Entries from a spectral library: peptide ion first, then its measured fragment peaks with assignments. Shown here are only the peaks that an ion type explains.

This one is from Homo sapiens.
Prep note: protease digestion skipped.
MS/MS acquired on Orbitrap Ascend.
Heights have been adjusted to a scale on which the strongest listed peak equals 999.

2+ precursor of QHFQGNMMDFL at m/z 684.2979
120.081;999 "imm F"
1072.404;375 "b9-NH3"
1089.426;370 "b9"
235.108;277 "DF-CO internal"
843.356;220 "b7"
826.330;219 "b7-NH3"
279.170;196 "y2"
1071.414;158 "b9-H2O"
695.291;119 "b6-NH3"
249.098;102 "b2-NH3"
378.117;93 "MMD internal"
712.321;89 "b6"
974.398;87 "b8"
247.076;82 "MD internal"
957.374;82 "b8-NH3"
545.214;71 "b9++"
413.193;69 "b3"
132.102;60 "y1"
263.102;59 "DF internal"
248.115;51 "b2-H2O"
Match confidence: 0.99

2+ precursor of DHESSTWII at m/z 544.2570
843.328;999 "b7"
825.318;506 "b7-H2O"
639.239;378 "b6-H2O"
657.248;303 "b6"
159.092;243 "imm W"
956.413;225 "b8"
815.332;217 "a7"
245.186;160 "y2"
132.102;112 "y1"
253.094;83 "b2"
382.137;79 "b3"
469.165;49 "b4"
556.202;49 "b5"
422.168;46 "b7++"
364.125;36 "b3-H2O"
Match confidence: 0.99